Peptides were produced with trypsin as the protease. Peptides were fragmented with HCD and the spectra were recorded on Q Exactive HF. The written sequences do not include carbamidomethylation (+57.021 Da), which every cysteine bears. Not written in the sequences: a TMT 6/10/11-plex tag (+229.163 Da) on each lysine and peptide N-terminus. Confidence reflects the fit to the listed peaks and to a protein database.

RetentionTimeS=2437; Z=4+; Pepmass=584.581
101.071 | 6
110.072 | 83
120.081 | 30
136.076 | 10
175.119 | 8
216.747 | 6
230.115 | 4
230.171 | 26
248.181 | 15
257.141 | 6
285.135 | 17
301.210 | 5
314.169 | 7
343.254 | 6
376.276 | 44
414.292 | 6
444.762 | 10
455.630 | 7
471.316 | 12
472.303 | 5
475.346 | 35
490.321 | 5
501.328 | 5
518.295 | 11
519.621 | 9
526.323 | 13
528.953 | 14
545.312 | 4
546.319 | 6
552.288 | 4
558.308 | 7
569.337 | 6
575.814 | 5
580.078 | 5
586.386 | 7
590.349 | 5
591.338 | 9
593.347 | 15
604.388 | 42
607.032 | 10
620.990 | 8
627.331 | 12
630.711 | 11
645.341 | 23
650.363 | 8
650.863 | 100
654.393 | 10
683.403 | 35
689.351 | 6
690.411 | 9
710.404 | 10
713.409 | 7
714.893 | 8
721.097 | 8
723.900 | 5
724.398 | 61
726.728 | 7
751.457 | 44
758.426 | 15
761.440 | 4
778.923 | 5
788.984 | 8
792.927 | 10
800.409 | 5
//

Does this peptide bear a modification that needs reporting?
Yes. Present: deamidation on N8.

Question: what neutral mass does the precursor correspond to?
In daltons, 2334.295, from (m/z − 1.00728) × 4.

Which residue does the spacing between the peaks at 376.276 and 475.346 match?
Subtraction gives 99.070, which matches the residue mass of valine (V) (99.068).

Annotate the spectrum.
| m/z | ion |
|---|---|
| 110.072 | Imm-H |
| 120.081 | Imm-F |
| 230.171 | cleaved tag |
| 257.141 | int. FH-CO |
| 285.135 | int. FH |
| 301.210 | b1 |
| 376.276 | y1 |
| 414.292 | b2 |
| 444.762 | y5++ |
| 475.346 | y2 |
| 501.328 | b3 |
| 518.295 | y6++ |
| 528.953 | b10+++ |
| 575.814 | y7++ |
| 580.078 | parent-H2O++++ |
| 593.347 | b7++ |
| 604.388 | y3 |
| 620.990 | b12+++ |
| 650.863 | b8++ |
| 713.409 | b5 |
| 724.398 | b9++ |
| 751.457 | y4 |
| 792.927 | b10++ |

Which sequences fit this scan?
AISPDKDN[Deamidated]FHFEVK
Confidence: 99%
Competing matches: none in contention